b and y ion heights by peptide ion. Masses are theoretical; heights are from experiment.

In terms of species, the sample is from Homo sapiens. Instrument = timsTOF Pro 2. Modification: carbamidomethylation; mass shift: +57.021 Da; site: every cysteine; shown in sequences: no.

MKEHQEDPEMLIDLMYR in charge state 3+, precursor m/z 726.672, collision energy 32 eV
327.655 [4] b_5++
338.182 [12] y_2
405.713 [11] y_6++
449.690 [40] b_7++
462.255 [23] y_7++
469.223 [32] y_3
498.216 [9] b_8++
526.244 [48] b_4
527.775 [22] y_8++
562.737 [69] b_9++
582.307 [41] y_4
628.258 [67] b_10++
640.823 [35] y_10++
654.303 [25] b_5
684.800 [31] b_11++
697.334 [100] y_5
698.336 [25] y_11++
741.342 [37] b_12++
783.345 [5] b_6
810.418 [40] y_6
855.397 [11] b_14++
898.372 [58] b_7
920.918 [21] b_15++
923.502 [67] y_7
1054.542 [6] y_8
1124.468 [21] b_9
1183.585 [5] y_9
1255.508 [17] b_10
1280.638 [10] y_10
1368.592 [27] b_11
1395.665 [18] y_11

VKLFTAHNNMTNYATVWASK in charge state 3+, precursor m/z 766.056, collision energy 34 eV
305.182 [40] y_3
341.255 [15] b_3
456.259 [41] b_8++
491.261 [43] y_4
513.280 [39] b_9++
570.788 [37] y_10++
578.800 [57] b_10++
590.330 [18] y_5
629.324 [68] b_11++
660.408 [32] b_6
686.346 [63] b_12++
691.377 [35] y_6
762.414 [56] y_7
767.877 [100] b_13++
797.467 [15] b_7
803.396 [16] b_14++
818.880 [26] y_14++
853.920 [40] b_15++
854.399 [10] y_15++
903.454 [42] b_16++
904.923 [8] y_16++
911.510 [7] b_8
925.478 [15] y_8
978.457 [35] y_17++
996.493 [33] b_17++
1025.553 [35] b_9
1034.999 [70] y_18++
1039.521 [26] y_9
1099.047 [34] y_19++
1140.568 [16] y_10
1156.593 [49] b_10
1271.609 [7] y_11
1385.652 [7] y_12

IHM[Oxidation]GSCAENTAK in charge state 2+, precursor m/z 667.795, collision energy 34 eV
251.150 [100] b_2
398.186 [91] b_3
433.241 [18] y_4
455.207 [42] b_4
562.283 [18] y_5
633.320 [46] y_6
702.270 [57] b_6
902.349 [34] b_8
937.404 [39] y_9
1016.392 [58] b_9
1084.440 [31] y_10

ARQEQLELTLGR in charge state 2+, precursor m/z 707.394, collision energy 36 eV
345.224 [20] y_3
446.272 [73] y_4
485.247 [23] b_4
559.356 [64] y_5
688.399 [17] y_6
726.389 [56] b_6
855.432 [39] b_7
929.541 [16] y_8
968.516 [34] b_8
1069.564 [100] b_9
1239.669 [31] b_11

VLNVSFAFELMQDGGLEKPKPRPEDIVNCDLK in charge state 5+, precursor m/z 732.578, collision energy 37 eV
327.203 [100] b_3
375.224 [41] y_3
426.271 [44] b_4
535.254 [29] y_4
649.297 [16] y_5
660.372 [36] b_6
731.409 [15] b_7
840.941 [16] y_14++
969.509 [66] y_16++
1007.520 [16] b_9
1083.073 [60] y_19++
1140.586 [66] y_20++
1202.572 [36] y_10
1270.136 [14] y_22++
1455.726 [14] y_12

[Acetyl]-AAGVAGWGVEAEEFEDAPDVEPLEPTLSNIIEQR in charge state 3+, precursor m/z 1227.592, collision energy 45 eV
185.092 [75] b_2
242.114 [21] b_3
303.178 [8] y_2
341.182 [40] b_4
412.219 [70] b_5
432.220 [21] y_3
469.241 [50] b_6
545.304 [61] y_4
585.828 [82] y_10++
650.349 [30] y_11++
655.320 [100] b_7
712.341 [53] b_8
755.417 [42] y_13++
811.410 [37] b_9
819.938 [37] y_14++
859.463 [23] y_7
940.452 [17] b_10
975.513 [58] y_17++
1011.489 [11] b_11
1133.066 [32] y_20++
1140.532 [30] b_12
1170.648 [30] y_10
1271.121 [44] y_22++
1299.690 [10] y_11
1416.643 [36] b_14
1435.682 [39] y_25++
1509.827 [9] y_13
1513.728 [22] y_27++
1606.767 [47] y_28++
1635.278 [21] y_29++
1638.870 [8] y_14
1670.796 [19] y_30++

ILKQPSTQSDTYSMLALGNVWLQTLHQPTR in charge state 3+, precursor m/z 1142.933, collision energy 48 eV
373.219 [23] y_3
483.329 [100] b_4
501.278 [46] y_4
638.337 [42] y_5
980.527 [12] y_8
1074.554 [56] b_20++
1114.586 [32] y_19++
1165.110 [60] y_20++
1224.136 [53] b_22++
1266.139 [23] y_22++
1279.691 [37] y_10
1472.735 [25] y_26++
1527.790 [21] b_27++

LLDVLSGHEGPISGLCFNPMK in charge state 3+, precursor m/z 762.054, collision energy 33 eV
227.175 [37] b_2
278.153 [32] y_2
342.202 [100] b_3
375.206 [39] y_3
398.678 [34] y_6++
441.271 [63] b_4
455.220 [59] y_7++
483.730 [17] y_8++
489.249 [19] y_4
511.269 [9] b_10++
527.246 [55] y_9++
554.355 [30] b_5
559.796 [38] b_11++
616.338 [9] b_12++
632.315 [15] y_11++
636.317 [53] y_5
641.387 [7] b_6
659.854 [20] b_13++
793.876 [37] y_14++
796.348 [64] y_6
822.387 [21] y_15++
835.467 [28] b_8
865.903 [33] y_16++
909.432 [15] y_7
922.445 [18] y_17++
955.477 [23] b_18++
964.510 [35] b_9
966.454 [40] y_8
971.979 [37] y_18++
1021.531 [8] b_10
1029.493 [86] y_19++
1053.486 [8] y_9
1086.035 [20] y_20++
1118.584 [23] b_11
1166.570 [9] y_10
1231.668 [27] b_12
1263.622 [35] y_11
1318.700 [7] b_13
1320.644 [17] y_12
1375.722 [21] b_14
1449.687 [9] y_13
1488.806 [20] b_15
1586.745 [8] y_14

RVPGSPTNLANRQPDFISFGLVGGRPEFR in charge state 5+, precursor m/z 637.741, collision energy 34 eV
322.187 [10] y_2
405.217 [70] b_8++
409.717 [42] y_7++
410.251 [9] b_4
497.277 [80] b_10++
497.283 [40] b_5
544.304 [63] y_10++
548.283 [21] y_4
617.838 [44] y_11++
632.349 [10] b_12++
661.354 [100] y_12++
695.383 [45] b_7
696.379 [12] b_13++
717.896 [40] y_13++
791.430 [41] y_14++
802.419 [22] b_15++
809.426 [47] b_8
818.427 [47] y_7
875.953 [48] b_16++
897.470 [35] y_16++
961.500 [45] y_17++
976.011 [26] b_18++
1096.572 [59] y_19++
1603.830 [10] b_15

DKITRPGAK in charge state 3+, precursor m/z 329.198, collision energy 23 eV
244.129 [100] b_2
275.171 [48] y_3
357.213 [14] b_3
372.224 [28] y_4
458.261 [41] b_4
614.362 [67] b_5
629.373 [83] y_6
768.436 [62] b_7